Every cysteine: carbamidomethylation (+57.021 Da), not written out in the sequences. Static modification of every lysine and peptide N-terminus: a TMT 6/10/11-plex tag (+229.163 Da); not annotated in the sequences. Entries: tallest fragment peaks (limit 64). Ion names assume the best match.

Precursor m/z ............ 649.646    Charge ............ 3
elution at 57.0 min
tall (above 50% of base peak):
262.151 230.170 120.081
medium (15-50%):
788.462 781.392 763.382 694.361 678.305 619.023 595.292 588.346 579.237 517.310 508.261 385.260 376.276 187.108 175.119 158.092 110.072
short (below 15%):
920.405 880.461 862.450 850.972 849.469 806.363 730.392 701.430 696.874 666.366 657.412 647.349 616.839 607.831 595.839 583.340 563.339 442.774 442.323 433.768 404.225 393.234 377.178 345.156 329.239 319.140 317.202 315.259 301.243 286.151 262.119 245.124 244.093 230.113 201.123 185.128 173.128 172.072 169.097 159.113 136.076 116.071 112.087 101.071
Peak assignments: 112.087 is R-NH3 immonium, 120.081 is F immonium, 136.076 is Y immonium, 158.092 is y1-NH3, 159.113 is internal SV-CO, 169.097 is internal SV-H2O, 172.072 is internal NG, 175.119 is y1, 187.108 is internal SV, 230.170 is whole tag, 245.124 is y2-NH3, 262.119 is internal FN, 262.151 is y2, 319.140 is internal FNG, 377.178 is y3, 393.234 is b1, 508.261 is b2, 579.237 is y5, 595.292 is b3, 666.366 is a4, 678.305 is y6, 694.361 is b4, 763.382 is b5-H2O, 781.392 is b5, 806.363 is y8, 862.450 is b6-H2O, 880.461 is b6, 920.405 is y9
Peptide: YDSVSVFNGAVSDDSR
Match confidence: very strong
Mods: only the fixed ones | Monoisotopic mass: 1945.9220 Da | Intensity explained: 59% | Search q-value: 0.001 | Species: Homo sapiens | Observed mass: 1945.916 Da | Order taken from the database: G9-A10, S12-D13

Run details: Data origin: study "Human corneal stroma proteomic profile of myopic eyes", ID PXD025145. Species of origin: Homo sapiens. Peptides were generated by digestion with trypsin. Acquired on Q Exactive with HCD.